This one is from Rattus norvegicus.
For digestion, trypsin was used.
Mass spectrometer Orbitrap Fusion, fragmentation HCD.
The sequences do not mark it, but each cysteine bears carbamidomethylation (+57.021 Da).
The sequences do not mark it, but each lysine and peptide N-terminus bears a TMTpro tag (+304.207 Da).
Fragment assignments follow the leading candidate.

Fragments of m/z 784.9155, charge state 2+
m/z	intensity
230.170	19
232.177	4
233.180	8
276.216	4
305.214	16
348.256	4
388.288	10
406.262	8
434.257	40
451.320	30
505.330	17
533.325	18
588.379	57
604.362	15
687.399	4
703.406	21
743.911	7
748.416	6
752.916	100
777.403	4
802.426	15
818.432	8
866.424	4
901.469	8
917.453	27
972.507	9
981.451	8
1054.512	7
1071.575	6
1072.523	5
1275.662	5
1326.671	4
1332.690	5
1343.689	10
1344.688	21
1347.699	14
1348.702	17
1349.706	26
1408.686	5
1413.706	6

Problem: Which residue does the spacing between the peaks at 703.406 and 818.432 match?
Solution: The spacing comes out at 115.026. That corresponds to aspartate (D), residue mass 115.027.

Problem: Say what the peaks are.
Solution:
  451.320 y1
  588.379 y2
  703.406 y3
  818.432 y4
  434.257 b1
  533.325 b2
  604.362 b3
  866.424 b5
  981.451 b6
  901.469 y5-CH4SO
  972.507 y6-CH4SO
  1071.575 y7-CH4SO
  687.399 b4-CH4SO
  802.426 b5-CH4SO
  917.453 b6-CH4SO
  1054.512 b7-CH4SO
  406.262 a1
  505.330 a2
  752.916 precursor-CH4SO^2+
  305.214 tag ion

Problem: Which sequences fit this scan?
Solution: EVAM[Oxidation]DDHK (95%)

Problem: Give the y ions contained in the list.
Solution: y1, y2, y3 and y4.

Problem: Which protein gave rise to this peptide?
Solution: Sodium/potassium-transporting ATPase subunit alpha-2 (Atp1a2, P06686), residues 36 to 43.

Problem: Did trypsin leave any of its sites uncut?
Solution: No missed sites.